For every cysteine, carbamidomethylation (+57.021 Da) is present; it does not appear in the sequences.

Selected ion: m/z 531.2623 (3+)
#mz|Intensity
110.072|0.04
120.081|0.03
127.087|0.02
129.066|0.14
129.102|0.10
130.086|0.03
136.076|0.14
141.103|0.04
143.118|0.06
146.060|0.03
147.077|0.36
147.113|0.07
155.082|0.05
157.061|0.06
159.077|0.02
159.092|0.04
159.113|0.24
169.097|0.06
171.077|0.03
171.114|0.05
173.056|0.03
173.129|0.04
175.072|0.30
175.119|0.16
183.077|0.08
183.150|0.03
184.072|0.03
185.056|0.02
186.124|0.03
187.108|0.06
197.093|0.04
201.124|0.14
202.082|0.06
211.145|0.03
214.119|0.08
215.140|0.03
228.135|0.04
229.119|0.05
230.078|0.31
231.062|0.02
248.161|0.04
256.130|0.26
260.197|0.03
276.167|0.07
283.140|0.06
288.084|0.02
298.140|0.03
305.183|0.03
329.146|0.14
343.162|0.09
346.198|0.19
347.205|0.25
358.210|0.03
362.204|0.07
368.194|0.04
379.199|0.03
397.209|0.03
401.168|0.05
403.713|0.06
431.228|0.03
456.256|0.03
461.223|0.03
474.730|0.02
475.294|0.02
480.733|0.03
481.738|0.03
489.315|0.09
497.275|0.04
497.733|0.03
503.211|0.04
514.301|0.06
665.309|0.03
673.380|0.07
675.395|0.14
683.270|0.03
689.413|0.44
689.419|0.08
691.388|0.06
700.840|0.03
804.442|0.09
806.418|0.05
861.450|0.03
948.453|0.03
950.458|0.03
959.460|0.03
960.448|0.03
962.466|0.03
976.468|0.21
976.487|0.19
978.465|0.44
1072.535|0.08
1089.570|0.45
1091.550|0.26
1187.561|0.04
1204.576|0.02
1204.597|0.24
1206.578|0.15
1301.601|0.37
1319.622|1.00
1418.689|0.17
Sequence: unknown

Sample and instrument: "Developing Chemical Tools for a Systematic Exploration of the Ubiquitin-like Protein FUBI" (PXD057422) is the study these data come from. Taxon: Homo sapiens. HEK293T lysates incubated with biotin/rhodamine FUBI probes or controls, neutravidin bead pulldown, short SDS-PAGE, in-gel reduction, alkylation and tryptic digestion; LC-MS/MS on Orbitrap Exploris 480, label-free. Recorded for this sample: strain: HEK293T; material: cell lysate pulldown; extract: neutravidin affinity pulldown. Digestion protease: trypsin. Instrument = Orbitrap Exploris 480. Peaks come from MaxQuant's processed lists, in which most multiply charged fragments are given as 1+.